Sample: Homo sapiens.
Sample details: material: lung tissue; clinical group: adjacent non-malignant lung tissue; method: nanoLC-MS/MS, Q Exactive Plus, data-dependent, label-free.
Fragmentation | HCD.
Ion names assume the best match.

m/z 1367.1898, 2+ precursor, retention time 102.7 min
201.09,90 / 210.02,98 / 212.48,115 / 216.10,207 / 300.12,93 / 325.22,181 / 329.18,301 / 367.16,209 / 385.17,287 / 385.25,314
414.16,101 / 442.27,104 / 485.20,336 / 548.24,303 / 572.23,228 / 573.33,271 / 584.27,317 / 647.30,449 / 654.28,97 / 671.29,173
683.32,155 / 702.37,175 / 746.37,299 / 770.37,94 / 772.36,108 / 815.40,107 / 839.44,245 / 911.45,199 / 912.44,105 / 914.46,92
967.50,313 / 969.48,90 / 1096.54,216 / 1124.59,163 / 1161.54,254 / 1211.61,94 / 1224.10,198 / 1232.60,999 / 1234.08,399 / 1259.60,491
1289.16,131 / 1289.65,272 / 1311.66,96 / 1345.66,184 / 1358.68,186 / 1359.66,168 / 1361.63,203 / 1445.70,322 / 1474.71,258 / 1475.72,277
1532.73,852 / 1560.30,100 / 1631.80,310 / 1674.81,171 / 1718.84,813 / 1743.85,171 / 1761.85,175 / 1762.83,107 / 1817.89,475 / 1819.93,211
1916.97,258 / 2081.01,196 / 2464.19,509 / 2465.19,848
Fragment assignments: y_3 = 385.25 | y_5 = 573.33 | y_6 = 702.37 | y_7 = 839.44 | y_8 = 967.50 | y_9 = 1096.54 | y_10 = 1259.60 | y_11 = 1358.68 | y_12 = 1445.70 | y_13 = 1532.73 | y_14 = 1631.80 | y_15 = 1718.84 | y_16 = 1817.89 | y_17 = 1916.97 | y_22 = 2464.19 | y_22^2 = 1232.60 | y_23^2 = 1289.16 | y_22-17^2 = 1224.10 | PGTE internal = 385.17 | PGTEY internal = 548.24 | PGTEYV internal = 647.30 | y_22 isotope = 2465.19
Putative IDs:
1. [Carbamyl]-LLPGTEYVVSVSSVYEQHESTPLR [0.99]
Modified residues: carbamylation on the N-terminus; Molecular formula: C121H189N31O41; Monoisotopic mass: 2732.3657 Da; Precursor mass error: -0.2 ppm; Share of listed intensity explained: 55%; Backbone bonds with an ion: 16 of 23; Source protein: Fibronectin (FN1, P02751); Position in protein: 1419-1442; Neutral mass: 2732.365 Da